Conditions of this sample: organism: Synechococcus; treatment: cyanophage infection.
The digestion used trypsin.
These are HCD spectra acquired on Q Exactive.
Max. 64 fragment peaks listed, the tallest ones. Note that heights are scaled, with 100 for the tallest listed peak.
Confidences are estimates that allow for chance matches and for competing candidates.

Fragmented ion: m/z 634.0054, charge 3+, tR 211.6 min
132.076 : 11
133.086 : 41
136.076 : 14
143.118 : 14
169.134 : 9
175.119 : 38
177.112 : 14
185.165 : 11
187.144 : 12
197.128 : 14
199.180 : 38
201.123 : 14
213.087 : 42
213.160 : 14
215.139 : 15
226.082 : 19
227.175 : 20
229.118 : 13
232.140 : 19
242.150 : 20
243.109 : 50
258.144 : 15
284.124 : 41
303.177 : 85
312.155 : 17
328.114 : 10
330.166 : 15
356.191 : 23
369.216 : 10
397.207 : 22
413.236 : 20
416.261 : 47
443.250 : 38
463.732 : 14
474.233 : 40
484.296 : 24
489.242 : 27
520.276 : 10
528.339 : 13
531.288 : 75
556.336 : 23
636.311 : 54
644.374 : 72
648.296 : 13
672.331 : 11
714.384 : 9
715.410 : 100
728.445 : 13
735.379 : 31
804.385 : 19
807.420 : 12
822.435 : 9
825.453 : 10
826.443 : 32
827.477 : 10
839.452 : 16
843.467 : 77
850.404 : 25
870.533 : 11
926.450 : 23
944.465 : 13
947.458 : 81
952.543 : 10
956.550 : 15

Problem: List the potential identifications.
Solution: NQIGSLTETLQAIDLAGR (90%)

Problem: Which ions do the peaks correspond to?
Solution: 175.12 [y1]; 187.14 [internal LT-28]; 197.13 [internal LT-18]; 201.12 [internal SL]; 215.14 [internal LT]; 226.08 [b2-17]; 229.12 [internal ID]; 232.14 [y2]; 242.15 [internal QI]; 243.11 [b2]; 258.14 [internal IGS]; 303.18 [y3]; 356.19 [b3]; 413.24 [y8-18^2+]; 416.26 [y4]; 531.29 [y5]; 644.37 [y6]; 714.38 [b7]; 715.41 [y7]; 825.45 [y8-18]; 826.44 [y8-17]; 843.47 [y8]; 926.45 [b9-18]; 944.47 [b9]; 956.55 [y9]

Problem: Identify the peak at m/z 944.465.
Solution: m/z 944.465 is assigned as b9, that is, the first 9 residues (NQIGSLTET), charge 1+.